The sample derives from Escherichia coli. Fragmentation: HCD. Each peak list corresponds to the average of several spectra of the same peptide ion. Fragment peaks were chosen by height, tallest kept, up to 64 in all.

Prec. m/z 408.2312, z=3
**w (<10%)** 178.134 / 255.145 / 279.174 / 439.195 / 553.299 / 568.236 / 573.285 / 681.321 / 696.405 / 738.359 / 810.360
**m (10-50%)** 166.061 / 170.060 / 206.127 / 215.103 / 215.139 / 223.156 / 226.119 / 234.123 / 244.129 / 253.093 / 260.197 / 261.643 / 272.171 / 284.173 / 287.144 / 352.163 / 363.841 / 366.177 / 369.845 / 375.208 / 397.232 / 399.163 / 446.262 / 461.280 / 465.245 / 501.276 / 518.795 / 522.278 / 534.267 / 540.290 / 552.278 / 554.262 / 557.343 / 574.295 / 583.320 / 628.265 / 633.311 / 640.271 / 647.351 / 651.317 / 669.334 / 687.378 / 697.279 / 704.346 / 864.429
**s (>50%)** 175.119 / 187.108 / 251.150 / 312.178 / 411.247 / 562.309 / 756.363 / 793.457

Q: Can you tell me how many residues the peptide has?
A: It has 11 residues.

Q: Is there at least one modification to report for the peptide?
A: No, there is none to report.

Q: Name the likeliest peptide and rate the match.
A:
- VSDKPLHGEIK (firm, 99%)

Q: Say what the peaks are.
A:
187.11 → b2
260.20 → y2
375.21 → y10^3
397.23 → y7^2
446.26 → y4
461.28 → y8^2
518.80 → y9^2
534.27 → int PLHGE
553.30 → y10-H2O^2
562.31 → y10^2
583.32 → y5
647.35 → int PLHGEI
696.41 → y6
793.46 → y7